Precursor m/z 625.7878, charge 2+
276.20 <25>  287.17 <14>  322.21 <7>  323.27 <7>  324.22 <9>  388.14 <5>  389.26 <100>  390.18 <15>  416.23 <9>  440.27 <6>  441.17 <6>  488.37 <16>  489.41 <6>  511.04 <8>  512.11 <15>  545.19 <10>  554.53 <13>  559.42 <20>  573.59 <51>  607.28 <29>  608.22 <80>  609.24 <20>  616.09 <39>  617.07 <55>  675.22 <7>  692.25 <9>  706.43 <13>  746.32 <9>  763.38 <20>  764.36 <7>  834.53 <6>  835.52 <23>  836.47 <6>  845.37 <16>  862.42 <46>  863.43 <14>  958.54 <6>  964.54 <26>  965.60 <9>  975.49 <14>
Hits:
1. ND[+57.0215]EEM[+15.9949]AVLTR - 40%
2. [+57.0215]-NDEEM[+15.9949]AVLTR - 30%
3. none of these - 30%
Ion assignments under the best match:
m/z 389.26: y3
m/z 617.07: precursor-H2O++
m/z 862.42: b7
m/z 964.54: y8
m/z 276.20: y2
m/z 835.52: y7
m/z 559.42: y5
m/z 763.38: b6
m/z 845.37: b7-NH3
m/z 488.37: y4
m/z 390.18: y3 13C
m/z 287.17: b2
m/z 975.49: b8
m/z 863.43: b7 13C
m/z 706.43: y6
m/z 545.19: b4
m/z 965.60: y8 13C
m/z 692.25: b5
m/z 746.32: b6-NH3
m/z 416.23: b3
m/z 675.22: b5-NH3
m/z 764.36: b6 13C
m/z 836.47: y7 13C
m/z 958.54: b8-NH3
m/z 489.41: y4 13C
m/z 834.53: a7
m/z 388.14: a3

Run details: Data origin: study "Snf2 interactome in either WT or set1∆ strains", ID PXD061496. This one is from Saccharomyces cerevisiae. Sample details: material: Snf2-GFP affinity purification; extract: GFP nanobody pull-down, in-gel trypsin digest. The digestion used trypsin. The data come from Orbitrap Fusion. Fragment m/z values are accurate only to about 0.5.